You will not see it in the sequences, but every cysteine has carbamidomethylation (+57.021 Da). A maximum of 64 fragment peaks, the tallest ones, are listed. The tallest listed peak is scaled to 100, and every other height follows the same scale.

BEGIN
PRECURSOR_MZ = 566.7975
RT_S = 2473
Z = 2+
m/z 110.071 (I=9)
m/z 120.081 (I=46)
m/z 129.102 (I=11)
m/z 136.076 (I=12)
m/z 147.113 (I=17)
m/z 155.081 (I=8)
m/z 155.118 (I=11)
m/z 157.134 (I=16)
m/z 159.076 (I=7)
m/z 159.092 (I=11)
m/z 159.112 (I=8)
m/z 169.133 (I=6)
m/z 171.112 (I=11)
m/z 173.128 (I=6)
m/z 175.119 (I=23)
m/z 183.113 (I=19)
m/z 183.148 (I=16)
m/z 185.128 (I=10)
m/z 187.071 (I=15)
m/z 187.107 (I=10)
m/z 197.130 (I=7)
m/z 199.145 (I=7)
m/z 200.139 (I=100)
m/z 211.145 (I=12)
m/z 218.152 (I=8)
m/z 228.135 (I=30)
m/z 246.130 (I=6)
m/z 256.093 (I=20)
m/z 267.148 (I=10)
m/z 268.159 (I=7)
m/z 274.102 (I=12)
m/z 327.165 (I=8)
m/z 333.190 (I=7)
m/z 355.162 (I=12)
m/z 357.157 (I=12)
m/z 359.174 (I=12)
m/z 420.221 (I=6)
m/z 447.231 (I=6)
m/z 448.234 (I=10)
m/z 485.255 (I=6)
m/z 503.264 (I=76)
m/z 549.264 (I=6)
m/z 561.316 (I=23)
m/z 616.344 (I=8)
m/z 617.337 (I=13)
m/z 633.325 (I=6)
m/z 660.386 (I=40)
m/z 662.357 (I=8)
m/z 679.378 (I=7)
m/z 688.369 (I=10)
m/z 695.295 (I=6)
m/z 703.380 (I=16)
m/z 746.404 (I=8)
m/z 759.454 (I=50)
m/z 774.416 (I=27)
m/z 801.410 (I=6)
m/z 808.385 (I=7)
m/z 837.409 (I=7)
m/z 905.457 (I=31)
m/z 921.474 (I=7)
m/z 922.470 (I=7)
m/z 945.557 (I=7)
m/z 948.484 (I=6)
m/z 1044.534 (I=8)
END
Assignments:
147.113	y1+ +K
218.152	y2+ +A
503.264	y5+ +PGM
616.344	y6+ +L
703.380	y7+ +S
774.416	y8+ +A
905.457	y9+ +M
228.135	b2+ +NL
359.174	b3+ +M
129.102	y1-H2O+
200.139	a2+
357.157	int. PGMA
Best match: NLMASLPGMAK, probability 99%
Modifications: none
Molecular formula: C48H85N13O14S2
Calculated monoisotopic mass: 1131.5780 Da
Share of listed intensity explained: 36%
Cleavages seen: 7 of 10
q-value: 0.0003
Measured neutral mass: 1131.580 Da
Stretches of unproven order: N1-L2, P7-M9

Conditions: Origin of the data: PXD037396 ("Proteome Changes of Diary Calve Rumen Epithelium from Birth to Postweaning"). The sample was obtained from Bos taurus. Rumen epithelium ground in liquid nitrogen, lysed in urea buffer, reduced, alkylated, acetone precipitated, trypsin digested and C18 desalted. Label-free nanoLC-MS/MS on a C18 column with a Q Exactive HF, data-dependent top-40 HCD. The sample: strain: Holstein; material: rumen epithelium. Proteolytic enzyme: trypsin. The instrument was Q Exactive HF, and the fragmentation method was HCD.